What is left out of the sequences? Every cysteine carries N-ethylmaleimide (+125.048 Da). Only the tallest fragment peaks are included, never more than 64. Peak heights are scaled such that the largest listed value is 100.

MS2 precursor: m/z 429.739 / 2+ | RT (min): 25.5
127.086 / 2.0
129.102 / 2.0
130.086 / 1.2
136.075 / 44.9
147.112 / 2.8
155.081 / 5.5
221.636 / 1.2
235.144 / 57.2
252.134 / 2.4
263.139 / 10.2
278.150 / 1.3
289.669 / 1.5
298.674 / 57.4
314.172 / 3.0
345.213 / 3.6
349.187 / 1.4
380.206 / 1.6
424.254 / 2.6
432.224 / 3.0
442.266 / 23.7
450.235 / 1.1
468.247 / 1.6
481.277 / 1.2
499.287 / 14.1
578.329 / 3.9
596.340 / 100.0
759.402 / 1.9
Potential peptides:
- VYPGPPTK (99%)
PTMs: none
Calculated mass: 857.4647 Da
Intensity explained: 97%
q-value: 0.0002
Observed mass: 857.463 Da
Peak annotations: 127.086 = internal PG-CO, 129.102 = y1-H2O+, 130.086 = y1-NH3+, 136.075 = Imm-Y, 147.112 = y1+, 155.081 = internal PG, 221.636 = y4++, 235.144 = a2+, 252.134 = internal PGP, 263.139 = b2+, 289.669 = y6-H2O++, 298.674 = y6++, 345.213 = y3+, 349.187 = internal PGPP, 380.206 = y7++, 424.254 = y4-H2O+, 442.266 = y4+, 450.235 = internal PGPPT, 481.277 = y5-H2O+, 499.287 = y5+, 578.329 = y6-H2O+, 596.340 = y6+, 759.402 = y7+

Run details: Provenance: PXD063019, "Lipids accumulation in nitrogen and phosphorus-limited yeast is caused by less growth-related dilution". Organisms in this study: Yarrowia lipolytica and Rhodotorula toruloides. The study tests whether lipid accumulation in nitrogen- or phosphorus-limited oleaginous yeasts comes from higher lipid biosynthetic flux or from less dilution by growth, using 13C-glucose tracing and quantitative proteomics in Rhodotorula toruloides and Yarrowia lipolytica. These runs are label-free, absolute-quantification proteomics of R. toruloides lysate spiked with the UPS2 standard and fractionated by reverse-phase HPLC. Sample conditions: strain: IFO0880; material: cells; method: label-free data-dependent acquisition, Orbitrap Fusion Lumos. The protease here was trypsin. Fragmentation type: HCD.